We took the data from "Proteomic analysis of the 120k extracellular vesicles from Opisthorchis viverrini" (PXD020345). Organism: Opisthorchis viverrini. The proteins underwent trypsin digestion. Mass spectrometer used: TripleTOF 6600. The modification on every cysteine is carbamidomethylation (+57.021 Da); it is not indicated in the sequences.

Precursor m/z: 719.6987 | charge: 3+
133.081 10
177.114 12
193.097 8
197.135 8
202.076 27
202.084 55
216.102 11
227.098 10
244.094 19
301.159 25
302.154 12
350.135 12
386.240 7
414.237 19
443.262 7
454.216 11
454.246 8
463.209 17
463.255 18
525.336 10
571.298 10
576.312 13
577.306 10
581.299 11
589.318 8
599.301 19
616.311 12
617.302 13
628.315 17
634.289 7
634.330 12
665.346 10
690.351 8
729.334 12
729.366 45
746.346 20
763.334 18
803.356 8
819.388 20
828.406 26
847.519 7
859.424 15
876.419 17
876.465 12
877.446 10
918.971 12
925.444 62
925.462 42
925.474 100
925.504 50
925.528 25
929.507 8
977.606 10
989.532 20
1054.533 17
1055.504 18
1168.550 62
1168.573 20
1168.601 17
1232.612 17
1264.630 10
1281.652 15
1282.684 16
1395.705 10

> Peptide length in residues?
Residue count: 19.

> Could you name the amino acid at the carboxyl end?
Lysine, symbol K.

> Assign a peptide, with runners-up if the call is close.
SNVIGYELINEPVTGNFYK
Confidence: near certain

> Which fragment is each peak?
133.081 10 ?
177.114 12 ?
193.097 8 ?
197.135 8 ?
202.076 27 ?
202.084 55 b2
216.102 11 NE-CO internal
227.098 10 ?
244.094 19 NE internal
301.159 25 b3
302.154 12 ?
350.135 12 GYE internal
386.240 7 a4
414.237 19 b4
443.262 7 ?
454.216 11 b5-NH3
454.246 8 y8-H2O^2
463.209 17 ?
463.255 18 y8^2
525.336 10 ?
571.298 10 y4
576.312 13 ?
577.306 10 ?
581.299 11 ?
589.318 8 ?
599.301 19 ?
616.311 12 b6-H2O
617.302 13 b6-NH3
628.315 17 y5
634.289 7 ?
634.330 12 b6
665.346 10 ?
690.351 8 ?
729.334 12 ?
729.366 45 y6
746.346 20 b7-NH3
763.334 18 ?
803.356 8 ?
819.388 20 ?
828.406 26 y7
847.519 7 ?
859.424 15 b8-NH3
876.419 17 ?
876.465 12 b8
877.446 10 ?
918.971 12 ?
925.444 62 ?
925.462 42 ?
925.474 100 y8
925.504 50 ?
925.528 25 ?
929.507 8 ?
977.606 10 ?
989.532 20 b9
1054.533 17 y9
1055.504 18 ?
1168.550 62 ?
1168.573 20 y10
1168.601 17 ?
1232.612 17 b11
1264.630 10 y11-NH3
1281.652 15 y11
1282.684 16 ?
1395.705 10 ?

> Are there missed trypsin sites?
None were missed.

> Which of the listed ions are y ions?
y4, y5, y6, y7, y8, y9, y10 and y11.